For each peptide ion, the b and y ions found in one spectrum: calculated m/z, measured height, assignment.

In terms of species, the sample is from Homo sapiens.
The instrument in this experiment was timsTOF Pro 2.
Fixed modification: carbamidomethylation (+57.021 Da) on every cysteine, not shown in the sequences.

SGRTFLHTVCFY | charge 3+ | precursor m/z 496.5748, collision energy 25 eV
> 580.287:100 "b10^2"
> 400.214:64 "b7^2"
> 500.272:64 "b9^2"
> 653.822:61 "b11^2"
> 549.278:60 "b5"
> 799.421:56 "b7"
> 489.180:56 "y3"
> 662.362:49 "b6"
> 450.738:42 "b8^2"
> 329.150:26 "y2"

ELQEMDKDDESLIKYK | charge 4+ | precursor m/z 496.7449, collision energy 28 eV
> 619.835:100 "y10^2"
> 677.348:88 "y11^2"
> 438.271:85 "y3"
> 742.869:80 "y12^2"
> 310.176:79 "y2"
> 243.134:79 "b2"
> 376.239:69 "y6^2"
> 807.390:52 "y13^2"
> 751.471:50 "y6"
> 880.514:49 "y7"
> 551.355:41 "y4"
> 664.439:27 "y5"

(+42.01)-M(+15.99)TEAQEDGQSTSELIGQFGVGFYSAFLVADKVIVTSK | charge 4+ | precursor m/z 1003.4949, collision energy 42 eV
> 923.011:100 "y17^2"
> 894.501:56 "y16^2"
> 1388.252:52 "y26^2"
> 1223.673:46 "y23^2"
> 820.967:45 "y15^2"
> 1167.131:44 "y22^2"
> 1138.620:43 "y21^2"
> 1074.591:43 "y20^2"
> 972.546:38 "y18^2"
> 774.508:35 "y7"
> 1001.056:31 "y19^2"
> 434.261:29 "y4"
> 889.535:12 "y8"
> 1319.793:10 "y12"
> 1477.862:6 "y14"

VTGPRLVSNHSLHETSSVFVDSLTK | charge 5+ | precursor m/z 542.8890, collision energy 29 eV
> 809.440:100 "y7"
> 563.304:88 "y5"
> 662.372:61 "y6"
> 901.961:51 "b17^2"
> 498.274:44 "y9^2"
> 331.690:43 "y6^2"
> 592.314:37 "y11^2"
> 531.296:37 "b10^2"
> 1074.563:36 "b20^2"
> 924.526:35 "b9"
> 825.423:32 "y15^2"
> 624.383:30 "b6"
> 405.224:30 "y7^2"
> 893.952:30 "y16^2"
> 858.445:29 "b16^2"
> 361.245:29 "y3"
> 448.277:28 "y4"
> 951.495:28 "b18^2"
> 699.884:27 "b13^2"
> 810.483:23 "b8"
> 511.299:21 "b5"
> 814.929:21 "b15^2"
> 355.198:19 "b4"
> 995.541:18 "y9"
> 723.451:17 "b7"
> 1061.585:17 "b10"
> 908.509:11 "y8"
> 764.405:7 "b14^2"
> 1261.701:6 "b12"

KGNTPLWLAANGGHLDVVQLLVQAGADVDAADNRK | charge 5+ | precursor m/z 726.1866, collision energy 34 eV
> 566.273:100 "y11^2"
> 417.257:94 "y3"
> 491.279:79 "b9^2"
> 611.351:72 "b6"
> 1131.539:65 "y11"
> 922.494:64 "b18^2"
> 715.355:60 "y14^2"
> 789.385:55 "y7"
> 665.821:52 "y13^2"
> 797.430:50 "b7"
> 823.426:46 "b16^2"
> 399.219:39 "b7^2"
> 603.321:30 "y5"
> 888.453:12 "y8"
> 674.358:7 "y6"

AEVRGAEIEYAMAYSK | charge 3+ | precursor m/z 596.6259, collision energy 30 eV
> 833.386:100 "y7"
> 713.358:87 "b7"
> 468.245:52 "y4"
> 481.718:50 "y8^2"
> 670.323:49 "y6"
> 599.286:45 "y5"
> 826.442:41 "b8"
> 417.197:40 "y7^2"
> 794.395:39 "y14^2"
> 397.208:37 "y3"
> 955.484:35 "b9"
> 584.315:32 "b6"
> 478.246:30 "b9^2"
> 234.145:26 "y2"
> 559.777:23 "b10^2"
> 962.429:21 "y8"
> 513.278:20 "b5"
> 1075.513:17 "y9"
> 1118.548:16 "b10"
> 357.182:8 "b7^2"
> 1189.585:3 "b11"

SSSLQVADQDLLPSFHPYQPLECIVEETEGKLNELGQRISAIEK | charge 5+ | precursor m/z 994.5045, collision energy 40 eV
> 1257.632:100 "b12"
> 375.187:66 "b4"
> 1428.245:62 "y25^2"
> 503.246:59 "b5"
> 602.314:59 "b6"
> 1122.098:50 "y20^2"
> 673.352:48 "b7"
> 1258.655:46 "y22^2"
> 679.375:45 "y12^2"
> 828.476:34 "y15^2"
> 1573.806:6 "y27^2"

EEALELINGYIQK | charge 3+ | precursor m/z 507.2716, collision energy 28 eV
> 275.171:100 "y2"
> 443.214:45 "b4"
> 722.383:43 "y6"
> 685.340:34 "b6"
> 835.467:31 "y7"
> 330.130:26 "b3"
> 608.340:24 "y5"
> 572.256:23 "b5"

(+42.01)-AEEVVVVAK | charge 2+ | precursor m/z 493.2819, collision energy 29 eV
> 614.424:100 "y6"
> 872.509:70 "y8"
> 416.287:68 "y4"
> 372.140:65 "b3"
> 471.209:49 "b4"
> 570.277:49 "b5"
> 743.466:49 "y7"
> 317.218:47 "y3"
> 515.355:33 "y5"
> 669.345:33 "b6"

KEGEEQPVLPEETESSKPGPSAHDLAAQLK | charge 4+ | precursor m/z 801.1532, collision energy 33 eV
> 1010.515:100 "b9"
> 1048.019:85 "y20^2"
> 897.431:79 "b8"
> 449.219:79 "b8^2"
> 1096.545:68 "y21^2"
> 505.761:67 "b9^2"
> 399.685:65 "b7^2"
> 918.976:49 "y18^2"
> 841.891:48 "b15^2"
> 643.414:47 "y6"
> 758.441:47 "y7"
> 760.415:46 "y15^2"
> 803.931:45 "y16^2"
> 701.310:43 "b6"
> 530.330:43 "y5"
> 652.852:42 "y13^2"
> 798.363:40 "b7"
> 444.209:38 "b4"
> 868.452:25 "y17^2"
> 618.809:16 "b11^2"
> 1107.568:15 "b10"
> 1236.611:15 "b11"
> 1207.643:10 "y12"
> 1304.696:6 "y13"
> 1154.053:5 "b22^2"